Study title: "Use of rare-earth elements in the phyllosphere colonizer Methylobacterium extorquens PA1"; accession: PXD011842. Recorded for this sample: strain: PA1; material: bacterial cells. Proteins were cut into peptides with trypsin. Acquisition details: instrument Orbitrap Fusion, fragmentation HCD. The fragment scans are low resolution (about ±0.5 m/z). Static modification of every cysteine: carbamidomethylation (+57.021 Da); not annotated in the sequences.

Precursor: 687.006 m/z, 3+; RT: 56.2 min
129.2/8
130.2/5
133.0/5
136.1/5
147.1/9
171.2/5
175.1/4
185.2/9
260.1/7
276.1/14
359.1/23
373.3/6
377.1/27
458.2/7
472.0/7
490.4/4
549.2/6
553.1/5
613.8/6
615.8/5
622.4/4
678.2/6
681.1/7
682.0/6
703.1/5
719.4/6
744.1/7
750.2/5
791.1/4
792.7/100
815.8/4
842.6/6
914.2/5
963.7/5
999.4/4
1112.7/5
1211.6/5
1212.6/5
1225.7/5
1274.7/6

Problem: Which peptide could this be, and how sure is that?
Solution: CDTVPDPSIEDSRDVIIK (prob. 99%)

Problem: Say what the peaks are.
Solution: 792.7 y(14) 2+, 377.1 b(3), 359.1 b(3)-H2O or y(9) 3+, 276.1 b(2), 147.1 y(1), 129.2 y(1)-H2O, 744.1 y(13) 2+, 681.1 prec-H2O 3+, 260.1 y(2), 1274.7 y(11), 373.3 y(3), 133.0 a(1)

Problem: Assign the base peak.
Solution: The ion observed at m/z 792.7 is y(14) 2+. It represents the last 14 residues (PDPSIEDSRDVIIK), charge 2+.

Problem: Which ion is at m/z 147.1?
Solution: You are looking at y(1) at m/z 147.1, which corresponds to the last residue (K), charge 1+.

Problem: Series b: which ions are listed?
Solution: b2 and b3.

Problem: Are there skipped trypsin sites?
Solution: 1 found, after R13.